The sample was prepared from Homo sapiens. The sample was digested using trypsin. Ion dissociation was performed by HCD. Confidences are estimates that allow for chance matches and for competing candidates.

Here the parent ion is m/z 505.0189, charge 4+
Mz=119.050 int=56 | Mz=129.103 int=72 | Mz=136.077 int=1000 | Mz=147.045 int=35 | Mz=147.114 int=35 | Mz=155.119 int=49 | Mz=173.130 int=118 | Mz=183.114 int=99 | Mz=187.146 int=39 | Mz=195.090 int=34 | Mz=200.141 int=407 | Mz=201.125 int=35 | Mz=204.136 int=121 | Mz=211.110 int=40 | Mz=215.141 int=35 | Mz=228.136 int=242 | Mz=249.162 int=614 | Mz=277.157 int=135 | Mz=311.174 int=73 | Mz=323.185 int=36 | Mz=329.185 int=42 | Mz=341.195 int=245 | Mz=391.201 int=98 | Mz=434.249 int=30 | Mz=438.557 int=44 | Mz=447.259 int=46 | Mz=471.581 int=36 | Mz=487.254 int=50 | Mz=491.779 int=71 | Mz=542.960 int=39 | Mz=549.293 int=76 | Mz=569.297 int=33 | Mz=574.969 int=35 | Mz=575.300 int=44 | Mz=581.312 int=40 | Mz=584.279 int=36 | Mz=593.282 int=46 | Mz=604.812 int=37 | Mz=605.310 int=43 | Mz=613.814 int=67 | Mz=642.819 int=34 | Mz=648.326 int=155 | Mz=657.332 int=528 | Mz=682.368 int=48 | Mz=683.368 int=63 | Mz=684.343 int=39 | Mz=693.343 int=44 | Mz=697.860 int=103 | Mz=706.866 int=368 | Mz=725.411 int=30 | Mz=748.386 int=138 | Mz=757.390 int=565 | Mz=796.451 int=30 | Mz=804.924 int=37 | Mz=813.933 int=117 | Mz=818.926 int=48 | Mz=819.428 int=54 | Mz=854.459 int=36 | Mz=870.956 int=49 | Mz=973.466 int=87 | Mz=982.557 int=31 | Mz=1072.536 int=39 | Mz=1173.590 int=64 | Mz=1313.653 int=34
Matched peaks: [(147.114, "y1 +K"), (204.136, "y2 +G"), (341.195, "y3 +H"), (725.411, "y6 +RLD"), (854.459, "y7 +E"), (982.557, "y8 +K"), (491.779, "y8 2+"), (549.293, "y9 2+ +D"), (613.814, "y10 2+ +E"), (1313.653, "y11 +S"), (657.332, "y11 2+"), (438.557, "y11 3+"), (706.866, "y12 2+ +V"), (471.581, "y12 3+"), (757.390, "y13 2+ +T"), (813.933, "y14 2+ +L"), (542.960, "y14 3+"), (870.956, "y15 2+ +N"), (277.157, "b2 +YL"), (391.201, "b3 +N"), (605.310, "b15 3+"), (129.103, "y1-H2O"), (323.185, "y3-H2O"), (604.812, "y10-H2O 2+"), (648.326, "y11-H2O 2+"), (697.860, "y12-H2O 2+"), (748.386, "y13-H2O 2+"), (804.924, "y14-H2O 2+"), (487.254, "b4-NH3"), (249.162, "a2"), (173.130, "int(TV-CO)"), (183.114, "int(TV-H2O)"), (187.146, "int(LT-CO)"), (195.090, "int(HG)"), (200.141, "int(LN-CO)"), (201.125, "int(TV)"), (215.141, "int(LT)"), (228.136, "int(LN)"), (311.174, "int(NLT-H2O)"), (329.185, "int(NLT)"), (136.077, "Y immonium")]
Best candidate: YLNLTVSEDKERLDHGK (99%)
Molecular formula: C87H141N25O30; Calculated monoisotopic mass: 2016.0276 Da; Precursor mass error: +9.3 ppm; Bond coverage: 13 of 16; Protein's organism: Homo sapiens; Neutral mass: 2016.046 Da; Order not fixed by the main ion series: Y1-L2, R12-D14